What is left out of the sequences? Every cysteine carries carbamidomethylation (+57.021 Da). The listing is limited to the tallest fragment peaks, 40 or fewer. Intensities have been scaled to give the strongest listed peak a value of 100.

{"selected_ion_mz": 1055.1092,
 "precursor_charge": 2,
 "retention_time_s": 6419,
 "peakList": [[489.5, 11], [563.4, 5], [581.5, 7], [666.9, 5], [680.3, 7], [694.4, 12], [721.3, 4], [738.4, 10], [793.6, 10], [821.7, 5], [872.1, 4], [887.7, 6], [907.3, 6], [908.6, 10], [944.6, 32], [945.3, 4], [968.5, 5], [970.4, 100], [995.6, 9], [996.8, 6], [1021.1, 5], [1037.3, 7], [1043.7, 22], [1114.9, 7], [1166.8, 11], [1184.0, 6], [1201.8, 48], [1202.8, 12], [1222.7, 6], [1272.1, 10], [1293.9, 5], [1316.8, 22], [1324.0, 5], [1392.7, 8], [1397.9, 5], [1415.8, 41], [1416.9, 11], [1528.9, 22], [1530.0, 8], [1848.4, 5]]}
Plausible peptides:
1) GIPVTLIVDSAVGAVIDKVDK (99%)
Mods: none; Formula: C95H165N23O30; Calculated monoisotopic mass: 2108.2093 Da; Precursor error: -2.6 ppm; Explained intensity: 83%; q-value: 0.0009; From protein: Translation initiation factor eIF2B subunit alpha (GCN3, P14741); Taxon: Saccharomyces cerevisiae; Residues whose order the peaks leave open: G1-I2, P3-V4, I16-D17, K18-K21
What each peak is:
| m/z | ion |
|---|---|
| 489.5 | y4 |
| 563.4 | b6-H2O |
| 581.5 | b6 |
| 694.4 | b7 |
| 793.6 | b8 |
| 821.7 | y16(2+) |
| 872.1 | y17(2+) |
| 887.7 | y8 |
| 908.6 | b9 |
| 944.6 | y9 |
| 970.4 | y19(2+) |
| 995.6 | b10 |
| 996.8 | b10 13C |
| 1043.7 | y10 |
| 1114.9 | y11 |
| 1201.8 | y12 |
| 1202.8 | y12 13C |
| 1222.7 | b13 |
| 1293.9 | b14 |
| 1316.8 | y13 |
| 1392.7 | b15 |
| 1397.9 | y14-H2O |
| 1415.8 | y14 |
| 1416.9 | y14 13C |
| 1528.9 | y15 |
| 1530.0 | y15 13C |

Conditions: Sample organism: Saccharomyces cerevisiae. The sample: material: daughter cells; treatment: alpha-factor synchronization; time: one cell cycle after G1 release; fraction: fraction 4. Digested with trypsin. Data acquired on LTQ Orbitrap. Fragment masses are of low resolution, good to about 0.5 m/z.